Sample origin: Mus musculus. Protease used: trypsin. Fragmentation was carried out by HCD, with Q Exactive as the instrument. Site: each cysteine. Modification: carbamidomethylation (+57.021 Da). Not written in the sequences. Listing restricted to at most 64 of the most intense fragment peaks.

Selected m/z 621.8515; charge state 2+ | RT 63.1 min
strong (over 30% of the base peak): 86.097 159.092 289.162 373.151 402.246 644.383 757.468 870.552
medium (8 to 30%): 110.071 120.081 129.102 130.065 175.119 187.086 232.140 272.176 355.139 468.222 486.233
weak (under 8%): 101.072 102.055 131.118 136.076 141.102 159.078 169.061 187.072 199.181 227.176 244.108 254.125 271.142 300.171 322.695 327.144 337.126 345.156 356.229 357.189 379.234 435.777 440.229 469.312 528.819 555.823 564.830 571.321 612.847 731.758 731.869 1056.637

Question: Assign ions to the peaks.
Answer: 175.12: y1 +R; 232.14: y2 +G; 289.16: y3 +G; 402.25: y4 +L; 644.38: y5 +K(gg); 322.70: y5++; 757.47: y6 +L; 379.23: y6++; 870.55: y7 +L; 435.78: y7++; 1056.64: y8 +W; 528.82: y8++; 187.07: b2 +EG; 373.15: b3 +W; 486.23: b4 +L; 169.06: b2-H2O; 355.14: b3-H2O; 468.22: b4-H2O; 102.06: a1; 159.08: a2; 345.16: a3; 612.85: parent-H2O++; 199.18: internal LL-CO; 227.18: internal LL; 244.11: internal GW; 272.18: internal WL-CO; 300.17: internal WL; 356.23: internal LK(gg); 357.19: internal GWL; 469.31: internal LLK(gg); 86.10: imm(L/I); 159.09: imm(W)

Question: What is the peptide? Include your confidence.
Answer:
#1 EGWLLK(gg)LGGR, 0.99

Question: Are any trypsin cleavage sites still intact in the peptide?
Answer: The peptide contains none.

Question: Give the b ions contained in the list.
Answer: b2, b3 and b4.

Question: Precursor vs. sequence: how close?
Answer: The theoretical m/z is 621.8513, which gives an error of +0.3 ppm.